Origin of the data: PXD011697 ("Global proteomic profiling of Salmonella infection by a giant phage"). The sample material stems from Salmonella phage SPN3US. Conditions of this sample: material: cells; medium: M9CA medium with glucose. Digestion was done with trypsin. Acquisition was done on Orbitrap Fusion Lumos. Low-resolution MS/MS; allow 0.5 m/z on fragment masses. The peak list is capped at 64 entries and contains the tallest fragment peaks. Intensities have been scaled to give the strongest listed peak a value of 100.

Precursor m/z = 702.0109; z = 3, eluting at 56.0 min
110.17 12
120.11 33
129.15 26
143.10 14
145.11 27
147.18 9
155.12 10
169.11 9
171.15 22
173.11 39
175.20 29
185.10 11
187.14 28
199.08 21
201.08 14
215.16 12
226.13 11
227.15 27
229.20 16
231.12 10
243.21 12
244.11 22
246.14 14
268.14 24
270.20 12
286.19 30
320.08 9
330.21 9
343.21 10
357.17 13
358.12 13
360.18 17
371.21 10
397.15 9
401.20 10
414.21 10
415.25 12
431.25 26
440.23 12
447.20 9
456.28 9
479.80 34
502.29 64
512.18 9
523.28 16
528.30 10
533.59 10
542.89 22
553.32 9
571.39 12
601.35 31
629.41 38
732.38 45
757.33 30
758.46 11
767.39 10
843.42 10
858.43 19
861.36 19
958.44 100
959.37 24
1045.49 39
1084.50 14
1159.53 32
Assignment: ATIDGLENMNSPEMVAAK[+57.0215]R 0.75
Neutral mass: 2103.011 Da
Peak assignments:
110.17 12 none
120.11 33 none
129.15 26 none
143.10 14 none
145.11 27 a2
147.18 9 none
155.12 10 b2-18
169.11 9 none
171.15 22 none
173.11 39 b2
175.20 29 y1
185.10 11 none
187.14 28 none
199.08 21 none
201.08 14 none
215.16 12 none
226.13 11 none
227.15 27 none
229.20 16 none
231.12 10 none
243.21 12 none
244.11 22 none
246.14 14 none
268.14 24 b3-18
270.20 12 none
286.19 30 b3
320.08 9 none
330.21 9 none
343.21 10 y2-17
357.17 13 none
358.12 13 none
360.18 17 y2
371.21 10 none
397.15 9 none
401.20 10 b4
414.21 10 y3-17
415.25 12 none
431.25 26 y3
440.23 12 b5-18
447.20 9 none
456.28 9 none
479.80 34 y8^2+
502.29 64 y4
512.18 9 y13^3+
523.28 16 y9^2+
528.30 10 none
533.59 10 none
542.89 22 none
553.32 9 b6-18
571.39 12 b6 or y10-18^2+
601.35 31 y5
629.41 38 none
732.38 45 y6
757.33 30 none
758.46 11 none
767.39 10 y13^2+
843.42 10 y7-18 or y15-18^2+
858.43 19 none
861.36 19 y7
958.44 100 y8
959.37 24 y8 M+1
1045.49 39 y9
1084.50 14 none
1159.53 32 y10